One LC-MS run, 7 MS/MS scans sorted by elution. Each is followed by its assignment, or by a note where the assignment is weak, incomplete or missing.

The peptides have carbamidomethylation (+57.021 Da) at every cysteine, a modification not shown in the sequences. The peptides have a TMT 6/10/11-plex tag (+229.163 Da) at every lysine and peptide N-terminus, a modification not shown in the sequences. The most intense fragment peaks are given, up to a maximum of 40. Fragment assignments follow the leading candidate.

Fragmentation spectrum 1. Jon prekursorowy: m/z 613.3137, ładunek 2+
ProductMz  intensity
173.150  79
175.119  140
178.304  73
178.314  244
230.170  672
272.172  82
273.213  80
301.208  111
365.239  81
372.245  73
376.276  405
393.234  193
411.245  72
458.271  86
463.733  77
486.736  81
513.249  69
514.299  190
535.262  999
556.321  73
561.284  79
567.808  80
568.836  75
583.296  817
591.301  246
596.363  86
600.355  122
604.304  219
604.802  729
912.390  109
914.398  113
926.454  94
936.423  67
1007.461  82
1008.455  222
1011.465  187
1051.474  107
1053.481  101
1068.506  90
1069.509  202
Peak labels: {"y1": 175.119, "y2": 272.172, "b1": 301.208, "b2": 372.245, "a1": 273.213, "precursor-H2O(2+)": 604.304, "precursor-NH3(2+)": 604.802, "intact tag": 230.170}
Sequence: AAVETACPR plus a sodium ion in place of a proton (+21.982 Da), site not determined
Est. probability: 0.30
Could also be: anything else (confidence 0.70)
Measured neutral mass: 1224.613 Da

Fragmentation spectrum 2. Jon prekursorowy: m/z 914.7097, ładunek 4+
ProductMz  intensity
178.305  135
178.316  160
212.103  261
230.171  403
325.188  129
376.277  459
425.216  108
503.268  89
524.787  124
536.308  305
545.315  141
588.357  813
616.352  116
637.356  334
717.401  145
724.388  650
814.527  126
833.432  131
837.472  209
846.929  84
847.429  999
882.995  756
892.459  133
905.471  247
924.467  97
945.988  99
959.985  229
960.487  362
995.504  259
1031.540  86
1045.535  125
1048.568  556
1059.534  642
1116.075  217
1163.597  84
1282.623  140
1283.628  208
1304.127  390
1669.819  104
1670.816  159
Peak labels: {"y1": 376.277, "y2": 536.308, "y3": 637.356, "y4": 724.388, "y5": 837.472, "y7": 1048.568, "y7(2+)": 524.787, "y8": 1163.597, "y26(2+)": 1669.819, "b3": 503.268, "b4": 616.352, "b5": 717.401, "b7": 960.487, "b11(2+)": 847.429, "b13(2+)": 924.467, "b14(2+)": 959.985, "b15(2+)": 995.504, "b16(2+)": 1059.534, "b17(2+)": 1116.075, "b20(2+)": 1304.127, "y7-NH3": 1031.540, "a4": 588.357, "internal PN": 212.103, "internal PNL": 325.188, "internal PGAAQ": 425.216, "intact tag": 230.171}
Sequence: SGELTQDSCEKPGAAQICTDPNLSTCK selected as M+1
Est. probability: 0.99
Explained intensity: 76% | Bond coverage: 18 of 26 | Measured neutral mass: 3654.810 Da (M+1 peak) | Order not fixed by the main ion series: G2-E3, Q6-D7, S8-K11, P12-G13, C18-T19, P21-N22

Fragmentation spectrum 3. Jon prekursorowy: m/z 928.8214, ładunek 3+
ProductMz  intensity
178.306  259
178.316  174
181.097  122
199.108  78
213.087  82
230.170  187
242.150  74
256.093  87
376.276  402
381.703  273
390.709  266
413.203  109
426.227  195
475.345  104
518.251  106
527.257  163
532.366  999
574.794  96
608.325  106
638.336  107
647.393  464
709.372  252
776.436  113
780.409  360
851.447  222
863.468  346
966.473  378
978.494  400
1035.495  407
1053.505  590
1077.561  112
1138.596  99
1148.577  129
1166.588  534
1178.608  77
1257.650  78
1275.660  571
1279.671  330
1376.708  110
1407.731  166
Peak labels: {"y1": 376.276, "y2": 475.345, "y3": 532.366, "y4": 647.393, "y5": 776.436, "y6": 863.468, "y7": 978.494, "y8": 1077.561, "y9": 1178.608, "y10": 1275.660, "y10(2+)": 638.336, "y11": 1376.708, "b3": 608.325, "b4": 709.372, "b5": 780.409, "b6": 851.447, "b7": 966.473, "b8": 1053.505, "b9": 1166.588, "b10": 1279.671, "b11": 1407.731, "y10-H2O": 1257.650, "b8-H2O": 1035.495, "b9-H2O": 1148.577, "a9": 1138.596, "internal TP-H2O": 181.097, "internal TP": 199.108, "internal LQ": 242.150, "internal PTVD": 413.203, "intact tag": 230.170}
Sequence: TYNTAADSLLQTPTVDSEN(+0.98)GVK selected as M+1
Est. probability: 0.90
Explained intensity: 83% | Bond coverage: 19 of 21 | Measured neutral mass: 2783.442 Da (M+1 peak) | Order not fixed by the main ion series: T1-N3

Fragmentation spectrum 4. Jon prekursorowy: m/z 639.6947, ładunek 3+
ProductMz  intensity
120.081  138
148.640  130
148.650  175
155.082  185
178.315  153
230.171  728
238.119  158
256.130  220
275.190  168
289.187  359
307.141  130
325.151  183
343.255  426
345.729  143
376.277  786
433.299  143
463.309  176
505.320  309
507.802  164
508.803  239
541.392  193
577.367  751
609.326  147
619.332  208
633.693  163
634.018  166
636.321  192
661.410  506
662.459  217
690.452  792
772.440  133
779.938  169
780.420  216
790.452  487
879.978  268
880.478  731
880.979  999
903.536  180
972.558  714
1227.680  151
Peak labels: nothing assigned
Sequence: not identified
Measured neutral mass: 1916.062 Da

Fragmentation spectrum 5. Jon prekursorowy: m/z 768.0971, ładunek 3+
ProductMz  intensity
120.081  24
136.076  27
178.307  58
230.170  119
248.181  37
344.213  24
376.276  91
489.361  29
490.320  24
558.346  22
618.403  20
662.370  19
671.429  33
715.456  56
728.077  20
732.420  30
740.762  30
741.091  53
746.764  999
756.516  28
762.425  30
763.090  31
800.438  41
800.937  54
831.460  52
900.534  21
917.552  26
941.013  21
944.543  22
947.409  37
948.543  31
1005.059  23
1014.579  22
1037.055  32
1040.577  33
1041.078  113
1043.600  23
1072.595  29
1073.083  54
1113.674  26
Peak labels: nothing assigned
Sequence: unassigned
Measured neutral mass: 2301.269 Da

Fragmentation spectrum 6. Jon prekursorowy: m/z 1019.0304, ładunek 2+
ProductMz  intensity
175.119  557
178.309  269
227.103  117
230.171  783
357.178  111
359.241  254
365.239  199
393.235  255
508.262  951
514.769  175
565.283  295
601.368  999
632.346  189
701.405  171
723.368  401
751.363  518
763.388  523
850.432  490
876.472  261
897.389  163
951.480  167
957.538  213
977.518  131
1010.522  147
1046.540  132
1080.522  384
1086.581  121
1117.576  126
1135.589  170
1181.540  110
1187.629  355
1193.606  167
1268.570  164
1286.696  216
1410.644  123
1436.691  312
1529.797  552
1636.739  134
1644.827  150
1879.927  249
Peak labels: {"y1": 175.119, "y3": 359.241, "y5": 601.368, "y8": 957.538, "y9": 1086.581, "y10": 1187.629, "y11": 1286.696, "y13": 1529.797, "y14": 1644.827, "b1": 393.235, "b2": 508.262, "b3": 565.283, "b4": 751.363, "b5": 850.432, "b6": 951.480, "b7": 1080.522, "b8": 1193.606, "b10": 1436.691, "a1": 365.239, "a4": 723.368, "precursor-NH3(2+)": 1010.522, "internal LQD": 357.178, "intact tag": 230.171}
Sequence: YN(+0.98)GWVTELQDIELAR
Est. probability: 0.99
Mass error: +2.2 ppm | Explained intensity: 73% | Bond coverage: 11 of 14 | Measured neutral mass: 2036.046 Da | Order not fixed by the main ion series: Q9-D10, I11-E12, L13-A14

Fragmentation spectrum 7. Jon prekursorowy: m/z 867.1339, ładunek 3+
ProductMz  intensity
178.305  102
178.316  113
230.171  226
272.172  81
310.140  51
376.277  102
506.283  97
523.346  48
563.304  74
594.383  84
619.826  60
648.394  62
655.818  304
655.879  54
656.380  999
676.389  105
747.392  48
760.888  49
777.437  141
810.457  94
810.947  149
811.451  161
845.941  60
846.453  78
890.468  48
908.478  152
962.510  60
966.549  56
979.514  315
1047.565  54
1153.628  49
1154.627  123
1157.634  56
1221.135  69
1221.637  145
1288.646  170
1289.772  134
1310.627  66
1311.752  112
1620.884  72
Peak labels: {"y1": 376.277, "y2": 523.346, "y3": 594.383, "y5": 810.457, "y7": 966.549, "y10": 1289.772, "y13": 1620.884, "y13(2+)": 810.947, "y16(2+)": 962.510, "y18(2+)": 1047.565, "b2": 506.283, "b3": 563.304, "b4": 676.389, "b5": 777.437, "b6": 908.478, "b7": 979.514, "b10": 1310.627, "b6-H2O": 890.468, "a4": 648.394, "intact tag": 230.171, "y13(2+) iso1": 811.451}
Sequence: FEGITMAPPDPILGVSEAFK with a sodium ion in place of a proton (+21.982 Da) (unlocalised)
Est. probability: 0.90
Measured neutral mass: 2598.380 Da

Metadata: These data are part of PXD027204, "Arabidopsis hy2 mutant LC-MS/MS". Biological source: Arabidopsis thaliana. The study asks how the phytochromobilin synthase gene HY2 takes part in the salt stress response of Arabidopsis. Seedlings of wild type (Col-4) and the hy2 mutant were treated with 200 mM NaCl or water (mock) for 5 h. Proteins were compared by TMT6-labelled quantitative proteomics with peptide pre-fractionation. Conditions of this sample: strain: Col-4; material: seedlings; genotype: wild type; medium: half-strength Murashige and Skoog, 1% sucrose, agar; fraction: 5. The digestion used trypsin. Acquisition: HCD on Orbitrap Fusion Lumos.